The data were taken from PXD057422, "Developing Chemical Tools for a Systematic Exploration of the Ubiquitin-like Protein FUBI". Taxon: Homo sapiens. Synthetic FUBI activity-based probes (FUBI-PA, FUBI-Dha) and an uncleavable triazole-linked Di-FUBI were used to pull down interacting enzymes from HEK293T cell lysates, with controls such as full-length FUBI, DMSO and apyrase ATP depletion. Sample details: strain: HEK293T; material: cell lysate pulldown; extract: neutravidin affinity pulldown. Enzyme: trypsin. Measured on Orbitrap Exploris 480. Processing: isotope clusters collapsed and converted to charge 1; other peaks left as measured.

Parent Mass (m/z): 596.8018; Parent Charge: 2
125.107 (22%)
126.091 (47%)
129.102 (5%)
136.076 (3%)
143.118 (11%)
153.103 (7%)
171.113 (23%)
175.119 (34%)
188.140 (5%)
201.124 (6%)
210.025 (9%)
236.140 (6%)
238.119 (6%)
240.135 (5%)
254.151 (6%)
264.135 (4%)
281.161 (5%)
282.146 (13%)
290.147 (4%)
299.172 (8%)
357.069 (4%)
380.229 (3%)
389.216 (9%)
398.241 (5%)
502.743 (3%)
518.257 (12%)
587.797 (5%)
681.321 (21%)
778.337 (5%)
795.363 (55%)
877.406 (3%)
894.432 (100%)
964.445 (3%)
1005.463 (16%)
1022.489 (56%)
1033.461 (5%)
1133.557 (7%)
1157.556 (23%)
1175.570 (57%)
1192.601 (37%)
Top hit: [Acetyl]-KQVNYEVDR, probability 90%
Mods: acetylation on the N-terminus
Calculated mass: 1191.5884 Da
Source protein: Acetyl-CoA carboxylase 1 (ACACA, Q13085)
Position in protein: 1338-1346
Taxon: Homo sapiens
Stretches of unproven order: none
Marked peaks: 136.076 = imm Y; 143.118 = a1; 171.113 = b1; 175.119 = y1; 281.161 = b2-H2O; 282.146 = b2-NH3; 290.147 = y2; 299.172 = b2; 380.229 = b3-H2O; 389.216 = y3; 398.241 = b3; 502.743 = y8-H2O(2+); 518.257 = y4; 587.797 = prec-H2O(2+); 681.321 = y5; 778.337 = y6-NH3; 795.363 = y6; 877.406 = y7-NH3; 894.432 = y7; 1005.463 = y8-NH3; 1022.489 = y8; 1192.601 = prec